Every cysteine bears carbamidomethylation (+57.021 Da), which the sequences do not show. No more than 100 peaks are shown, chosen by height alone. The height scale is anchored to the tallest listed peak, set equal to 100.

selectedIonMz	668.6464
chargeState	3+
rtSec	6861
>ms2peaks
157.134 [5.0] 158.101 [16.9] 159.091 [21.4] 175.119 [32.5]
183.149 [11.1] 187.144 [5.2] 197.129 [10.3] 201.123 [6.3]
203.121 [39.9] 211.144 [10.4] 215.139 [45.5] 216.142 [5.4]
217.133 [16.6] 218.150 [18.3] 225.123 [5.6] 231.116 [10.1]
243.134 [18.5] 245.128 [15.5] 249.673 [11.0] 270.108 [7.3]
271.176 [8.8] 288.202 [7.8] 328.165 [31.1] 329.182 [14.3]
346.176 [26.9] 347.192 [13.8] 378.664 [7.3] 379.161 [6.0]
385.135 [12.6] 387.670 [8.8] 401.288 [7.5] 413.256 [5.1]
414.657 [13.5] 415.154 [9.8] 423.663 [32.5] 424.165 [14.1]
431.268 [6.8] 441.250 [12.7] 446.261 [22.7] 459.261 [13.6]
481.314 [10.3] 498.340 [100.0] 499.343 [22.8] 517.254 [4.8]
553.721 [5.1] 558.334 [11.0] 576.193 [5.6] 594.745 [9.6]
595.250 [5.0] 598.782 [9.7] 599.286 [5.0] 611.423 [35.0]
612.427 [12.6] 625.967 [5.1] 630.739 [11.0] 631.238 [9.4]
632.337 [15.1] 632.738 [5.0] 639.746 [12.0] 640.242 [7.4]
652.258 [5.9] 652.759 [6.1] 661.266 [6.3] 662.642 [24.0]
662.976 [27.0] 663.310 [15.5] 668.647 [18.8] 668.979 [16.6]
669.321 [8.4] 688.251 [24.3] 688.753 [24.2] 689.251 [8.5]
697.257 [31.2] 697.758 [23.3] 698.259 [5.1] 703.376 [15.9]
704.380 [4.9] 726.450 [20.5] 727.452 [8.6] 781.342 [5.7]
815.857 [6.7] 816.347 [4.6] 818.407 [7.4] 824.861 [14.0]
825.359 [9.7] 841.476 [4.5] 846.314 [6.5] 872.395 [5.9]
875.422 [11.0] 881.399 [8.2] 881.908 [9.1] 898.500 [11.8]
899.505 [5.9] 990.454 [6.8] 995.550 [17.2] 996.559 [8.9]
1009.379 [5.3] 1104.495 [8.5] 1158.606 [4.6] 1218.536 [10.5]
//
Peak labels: y1 (175.119) | a2 (215.139) | a2+i (216.142) | b2-H2O (225.123) | b2 (243.134) | y4^2 (249.673) | internal PGD (270.108) | y2-NH3 (271.176) | y2 (288.202) | internal PGDD (385.135) | y3 (401.288) | y4-NH3 (481.314) | y4 (498.340) | y4+i (499.343) | y5 (611.423) | y5+i (612.427) | prec-H2O^3 (662.642) | prec-H2O^3+i (662.976) | prec-H2O^3+2i (663.310) | prec^3 (668.647) | prec^3+i (668.979) | y6 (726.450) | y6+i (727.452) | y13^2 (781.342) | y14-H2O^2 (815.857) | y14-NH3^2 (816.347) | y14^2 (824.861) | y14^2+i (825.359) | y7 (841.476) | b7 (846.314) | y15-H2O^2 (872.395) | y15^2 (881.399) | y15^2+i (881.908) | y8 (898.500) | y8+i (899.505) | y9 (995.550) | y9+i (996.559) | b8 (1009.379) | y10 (1158.606)
Putative peptide: ELLSSYDYPGDDIPIIR with a calcium ion in place of two protons (+37.947 Da); the site is not settled
P(correct): 90%
Protein's organism: Ruegeria pomeroyi

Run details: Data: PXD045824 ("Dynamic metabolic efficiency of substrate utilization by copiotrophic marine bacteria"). The study's record names Alteromonas macleodii and Ruegeria pomeroyi DSS-3. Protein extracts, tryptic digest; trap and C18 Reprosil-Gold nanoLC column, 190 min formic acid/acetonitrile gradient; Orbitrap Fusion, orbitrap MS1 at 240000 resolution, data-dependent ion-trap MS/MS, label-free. The sample: strain: DSS-3; material: cells; medium: acetate. The digest was prepared with trypsin. Mass spectrometer: Orbitrap Fusion.